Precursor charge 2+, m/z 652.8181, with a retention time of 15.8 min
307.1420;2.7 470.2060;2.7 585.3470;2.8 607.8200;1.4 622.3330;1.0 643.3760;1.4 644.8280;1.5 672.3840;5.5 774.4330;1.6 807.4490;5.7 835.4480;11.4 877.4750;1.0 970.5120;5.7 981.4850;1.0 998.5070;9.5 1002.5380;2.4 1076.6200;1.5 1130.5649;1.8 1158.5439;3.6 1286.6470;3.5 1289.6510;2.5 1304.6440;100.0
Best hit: RFPALSYYC(cam)K
Certainty: 0.90
Competing matches: none
Modified residues: carbamidomethylation on C9
Molecular formula: C61H89N15O15S
Intensity explained: 89%
Bonds covered: 5 of 9
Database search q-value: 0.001
Peaks accounted for: 1304.6440 = parent, 835.4480 = b7, 998.5070 = b8, 970.5120 = a8, 807.4490 = a7, 672.3840 = b6, 1158.5439 = b9, 585.3470 = b5, 307.1420 = y2, 470.2060 = y3, 981.4850 = b8-NH3

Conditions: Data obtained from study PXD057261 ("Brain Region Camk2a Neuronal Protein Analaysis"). In terms of species, the sample is from Mus musculus. Sample conditions: extract: BONCAT-labelled protein enrichment (DBCO beads). Digested with trypsin. Analysis was carried out on timsTOF Pro.